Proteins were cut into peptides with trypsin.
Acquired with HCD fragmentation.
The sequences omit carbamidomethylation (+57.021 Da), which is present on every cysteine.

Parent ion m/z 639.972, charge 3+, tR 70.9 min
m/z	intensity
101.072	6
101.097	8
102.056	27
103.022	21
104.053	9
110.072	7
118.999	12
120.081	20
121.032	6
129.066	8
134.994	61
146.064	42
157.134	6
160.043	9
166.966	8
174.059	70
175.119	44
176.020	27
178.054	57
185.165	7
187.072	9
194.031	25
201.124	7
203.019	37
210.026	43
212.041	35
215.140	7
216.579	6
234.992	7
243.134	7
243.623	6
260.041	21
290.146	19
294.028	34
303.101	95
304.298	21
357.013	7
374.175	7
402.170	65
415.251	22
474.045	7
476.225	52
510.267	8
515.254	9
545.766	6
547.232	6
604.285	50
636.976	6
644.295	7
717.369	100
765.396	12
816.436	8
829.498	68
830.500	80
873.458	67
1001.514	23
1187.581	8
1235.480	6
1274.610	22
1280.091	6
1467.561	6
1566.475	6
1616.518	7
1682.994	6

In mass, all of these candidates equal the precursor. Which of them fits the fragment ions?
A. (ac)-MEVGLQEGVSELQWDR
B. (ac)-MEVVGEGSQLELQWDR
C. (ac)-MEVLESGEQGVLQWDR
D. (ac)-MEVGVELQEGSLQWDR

Option C: (ac)-MEVLESGEQGVLQWDR. The number of matched b and y ions is 8 for A, 8 for B, 15 for C and 8 for D.

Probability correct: 0.99
Peaks accounted for: 175.12 [y1], 290.15 [y2], 476.23 [y3], 604.29 [y4], 717.37 [y5], 816.44 [y6], 873.46 [y7], 1001.51 [y8], 1187.58 [y10], 1274.61 [y11], 174.06 [b1], 303.10 [b2], 402.17 [b3], 515.25 [b4], 644.30 [b5], 146.06 [a1], 374.18 [a3], 187.07 [internal GE], 215.14 [internal LE-CO], 243.13 [internal LE], 101.07 [imm Q], 102.06 [imm E], 104.05 [imm M]